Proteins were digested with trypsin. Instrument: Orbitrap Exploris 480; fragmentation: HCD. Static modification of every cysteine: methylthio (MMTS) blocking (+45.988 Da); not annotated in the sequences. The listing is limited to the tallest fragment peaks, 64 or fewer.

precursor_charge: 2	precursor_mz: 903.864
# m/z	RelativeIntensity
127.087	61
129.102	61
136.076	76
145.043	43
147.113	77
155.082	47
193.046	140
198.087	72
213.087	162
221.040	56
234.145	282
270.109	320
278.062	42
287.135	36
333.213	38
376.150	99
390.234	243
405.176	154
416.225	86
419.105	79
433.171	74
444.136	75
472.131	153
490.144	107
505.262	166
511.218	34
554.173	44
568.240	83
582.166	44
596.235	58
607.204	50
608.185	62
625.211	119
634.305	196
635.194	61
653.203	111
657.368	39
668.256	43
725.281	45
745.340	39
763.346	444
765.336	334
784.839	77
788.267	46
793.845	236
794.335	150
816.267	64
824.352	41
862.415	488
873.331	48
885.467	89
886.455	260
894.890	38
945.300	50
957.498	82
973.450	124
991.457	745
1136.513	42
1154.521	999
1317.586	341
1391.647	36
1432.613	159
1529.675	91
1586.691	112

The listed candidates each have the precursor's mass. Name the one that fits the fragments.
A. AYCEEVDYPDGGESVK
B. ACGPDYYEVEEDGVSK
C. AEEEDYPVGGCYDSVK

Option B, ACGPDYYEVEEDGVSK. Matching the b and y ions to the spectrum gives 2 for A, 21 for B and 2 for C.

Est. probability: 0.99
Assigned peaks: y1 +K = 147.113, y2 +S = 234.145, y3 +V = 333.213, y4 +G = 390.234, y5 +D = 505.262, y6 +E = 634.305, y7 +E = 763.346, y8 +V = 862.415, y9 +E = 991.457, y10 +Y = 1154.521, y11 +Y = 1317.586, y12 +D = 1432.613, y13 +P = 1529.675, y13 2+ = 765.336, y14 +G = 1586.691, y14 2+ = 793.845, b2 +AC = 221.040, b3 +G = 278.062, b5 +PD = 490.144, b6 +Y = 653.203, b7 +Y = 816.267, y1-H2O = 129.102, y7-H2O = 745.340, y9-H2O = 973.450, y10-H2O = 1136.513, y14-H2O 2+ = 784.839, b5-H2O = 472.131, b6-H2O = 635.194, a2 = 193.046, a6 = 625.211, internal-GP-CO = 127.087, internal-GP = 155.082, internal-PD = 213.087, internal-GPD = 270.109, internal-PDY = 376.150, internal-CGPD = 419.105, internal-GPDY = 433.171, internal-PDYYE = 668.256, immonium Y = 136.076